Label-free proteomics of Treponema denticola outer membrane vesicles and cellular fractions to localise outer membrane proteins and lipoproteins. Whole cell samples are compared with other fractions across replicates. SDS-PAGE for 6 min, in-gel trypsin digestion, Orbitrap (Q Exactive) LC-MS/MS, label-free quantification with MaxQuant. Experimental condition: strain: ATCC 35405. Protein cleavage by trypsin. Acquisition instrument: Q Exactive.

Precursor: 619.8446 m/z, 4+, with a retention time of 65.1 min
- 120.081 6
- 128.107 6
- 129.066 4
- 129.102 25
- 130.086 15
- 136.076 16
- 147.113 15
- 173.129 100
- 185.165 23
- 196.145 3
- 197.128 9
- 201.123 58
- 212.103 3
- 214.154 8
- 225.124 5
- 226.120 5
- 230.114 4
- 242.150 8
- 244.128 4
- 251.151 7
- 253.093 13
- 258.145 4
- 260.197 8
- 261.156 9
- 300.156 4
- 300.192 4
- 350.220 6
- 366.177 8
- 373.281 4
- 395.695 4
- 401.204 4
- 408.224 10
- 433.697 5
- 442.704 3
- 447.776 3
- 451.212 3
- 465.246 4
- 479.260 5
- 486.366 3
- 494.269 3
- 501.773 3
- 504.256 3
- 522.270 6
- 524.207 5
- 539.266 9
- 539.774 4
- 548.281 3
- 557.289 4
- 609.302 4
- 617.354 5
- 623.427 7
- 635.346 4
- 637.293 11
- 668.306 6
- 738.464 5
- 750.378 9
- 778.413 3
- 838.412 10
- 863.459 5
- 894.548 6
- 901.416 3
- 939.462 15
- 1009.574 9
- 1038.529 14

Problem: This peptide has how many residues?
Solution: The peptide is 22 residues long.

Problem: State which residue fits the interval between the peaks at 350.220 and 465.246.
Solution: Peak-to-peak difference 115.026; matches aspartate (D), residue mass 115.027.

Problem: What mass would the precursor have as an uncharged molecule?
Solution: Using (m/z − 1.00728) × 4, the mass is 2475.349 Da.

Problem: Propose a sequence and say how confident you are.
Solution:
1. VIHDKYAGTQIQIDGVDHLILK	very high, 99%

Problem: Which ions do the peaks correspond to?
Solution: 129.102 = y(1)-18, 130.086 = y(1)-17, 136.076 = Imm-Y, 147.113 = y(1), 185.165 = a(2), 212.103 = internal AGT-18, 230.114 = internal AGT, 260.197 = y(2), 350.220 = b(3), 366.177 = internal IHD, 373.281 = y(3), 447.776 = y(8)^2+, 465.246 = b(4), 479.260 = internal DHLI, 486.366 = y(4), 548.281 = b(10)-18^2+, 557.289 = b(10)^2+, 617.354 = y(11)-17^2+, 623.427 = y(5), 738.464 = y(6), 894.548 = y(8), 1009.574 = y(9)
Further peaks fit a co-eluting peptide: TVVTGIEMFNK [z=2] - 201.123 = b(2), 261.156 = y(2), 300.192 = b(3), 408.224 = y(3), 539.266 = y(4), 668.306 = y(5), 838.412 = y(7), 939.462 = y(8), 1038.529 = y(9)